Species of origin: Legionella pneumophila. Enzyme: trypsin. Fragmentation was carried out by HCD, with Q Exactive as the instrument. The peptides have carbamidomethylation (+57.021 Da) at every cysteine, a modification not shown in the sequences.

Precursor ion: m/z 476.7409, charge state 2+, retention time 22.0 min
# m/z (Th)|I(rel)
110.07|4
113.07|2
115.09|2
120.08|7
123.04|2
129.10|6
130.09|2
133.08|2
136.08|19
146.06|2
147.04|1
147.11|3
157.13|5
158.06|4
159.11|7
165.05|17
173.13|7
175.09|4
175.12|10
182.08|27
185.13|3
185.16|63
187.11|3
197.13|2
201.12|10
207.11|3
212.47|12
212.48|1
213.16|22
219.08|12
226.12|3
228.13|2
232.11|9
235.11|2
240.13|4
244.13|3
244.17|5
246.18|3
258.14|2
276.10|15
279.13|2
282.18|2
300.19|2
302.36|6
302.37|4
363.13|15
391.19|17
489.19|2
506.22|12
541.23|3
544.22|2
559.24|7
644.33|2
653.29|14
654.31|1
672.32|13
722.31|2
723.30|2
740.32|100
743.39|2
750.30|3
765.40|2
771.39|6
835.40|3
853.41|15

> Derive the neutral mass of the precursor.
Take the m/z, subtract 1.00728, multiply what remains by 2, and you get 951.467 Da.

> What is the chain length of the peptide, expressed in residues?
8 residues.

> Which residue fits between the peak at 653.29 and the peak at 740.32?
Delta = 87.03; match: serine (S) (residue mass 87.03).

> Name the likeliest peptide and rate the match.
VLSFDSER
Chance of being right: 99%

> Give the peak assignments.
120.08 F immonium, 173.13 int. LS-CO, 175.12 y1, 185.16 a2, 201.12 int. LS, 207.11 int. SF-CO, 213.16 b2, 235.11 int. SF, 282.18 b3-H2O, 300.19 b3, 391.19 y3, 489.19 y4-NH3, 506.22 y4, 653.29 y5, 722.31 y6-H2O, 723.30 y6-NH3, 740.32 y6, 835.40 y7-H2O, 853.41 y7